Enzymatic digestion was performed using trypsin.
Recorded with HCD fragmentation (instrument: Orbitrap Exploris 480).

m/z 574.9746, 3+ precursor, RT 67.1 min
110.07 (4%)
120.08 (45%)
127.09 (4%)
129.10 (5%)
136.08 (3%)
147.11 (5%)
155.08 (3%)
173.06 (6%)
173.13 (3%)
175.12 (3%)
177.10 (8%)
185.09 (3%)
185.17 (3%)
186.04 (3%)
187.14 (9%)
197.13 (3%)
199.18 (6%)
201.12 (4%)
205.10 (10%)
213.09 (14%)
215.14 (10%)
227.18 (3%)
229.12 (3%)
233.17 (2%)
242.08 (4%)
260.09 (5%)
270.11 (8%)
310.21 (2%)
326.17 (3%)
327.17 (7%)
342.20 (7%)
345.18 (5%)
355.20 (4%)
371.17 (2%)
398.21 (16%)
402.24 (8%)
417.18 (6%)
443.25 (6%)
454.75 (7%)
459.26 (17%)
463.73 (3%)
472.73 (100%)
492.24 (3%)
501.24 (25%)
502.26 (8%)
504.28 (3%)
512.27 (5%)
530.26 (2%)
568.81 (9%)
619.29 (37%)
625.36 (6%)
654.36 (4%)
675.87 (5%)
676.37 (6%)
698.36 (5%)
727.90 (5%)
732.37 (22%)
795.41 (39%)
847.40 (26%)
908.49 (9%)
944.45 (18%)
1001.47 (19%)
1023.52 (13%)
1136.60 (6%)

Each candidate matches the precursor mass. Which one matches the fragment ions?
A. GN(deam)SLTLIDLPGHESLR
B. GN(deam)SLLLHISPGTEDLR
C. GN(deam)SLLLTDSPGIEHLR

Answer: A
Totals of matched b and y ions: 15 for A, 4 for B and 8 for C.

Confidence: 98%
Labelled peaks: 110.07: H immonium | 173.06: b2 | 175.12: y1 | 242.08: b3-H2O | 260.09: b3 | 326.17: DLP internal | 342.20: LID internal | 398.21: y7++ | 443.25: TLID internal | 454.75: y8++ | 504.28: y4 | 512.27: y9++ | 568.81: y10++ | 625.36: y11++ | 675.87: y12++ | 676.37: y12++ M+1 | 698.36: y6 | 795.41: y7 | 908.49: y8 | 1023.52: y9 | 1136.60: y10